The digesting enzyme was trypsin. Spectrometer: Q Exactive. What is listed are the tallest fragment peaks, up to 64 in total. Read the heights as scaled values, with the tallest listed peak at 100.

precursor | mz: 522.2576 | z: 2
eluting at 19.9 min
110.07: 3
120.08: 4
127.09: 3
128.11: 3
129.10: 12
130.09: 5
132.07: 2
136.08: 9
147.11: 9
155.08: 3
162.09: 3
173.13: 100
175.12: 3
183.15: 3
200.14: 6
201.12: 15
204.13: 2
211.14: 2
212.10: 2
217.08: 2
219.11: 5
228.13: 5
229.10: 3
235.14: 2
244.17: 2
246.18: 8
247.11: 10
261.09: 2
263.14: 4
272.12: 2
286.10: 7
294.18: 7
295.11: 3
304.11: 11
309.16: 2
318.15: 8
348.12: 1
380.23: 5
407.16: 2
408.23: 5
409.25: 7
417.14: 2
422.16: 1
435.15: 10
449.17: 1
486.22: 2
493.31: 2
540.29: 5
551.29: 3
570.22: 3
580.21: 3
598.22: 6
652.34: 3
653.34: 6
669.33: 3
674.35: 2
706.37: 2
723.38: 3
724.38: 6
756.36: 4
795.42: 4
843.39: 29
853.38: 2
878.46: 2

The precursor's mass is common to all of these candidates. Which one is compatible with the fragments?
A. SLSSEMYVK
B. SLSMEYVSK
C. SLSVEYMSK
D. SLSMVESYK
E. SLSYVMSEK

A = SLSSEMYVK. The matched b and y ions number 8 for A, 4 for B, 4 for C, 4 for D and 4 for E.

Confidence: confident, 99%
Peak assignments: y1-H2O = 129.10, y1-NH3 = 130.09, Imm-Y = 136.08, y1 = 147.11, a2 = 173.13, b2 = 201.12, int. SE = 217.08, int. YV-CO = 235.14, y2 = 246.18, int. EM = 261.09, int. YV = 263.14, int. SSE-H2O = 286.10, int. MY = 295.11, int. SSE = 304.11, int. SEM = 348.12, y3 = 409.25, int. SSEM = 435.15, b5-H2O = 486.22, y4 = 540.29, y5 = 669.33, y6 = 756.36, y7 = 843.39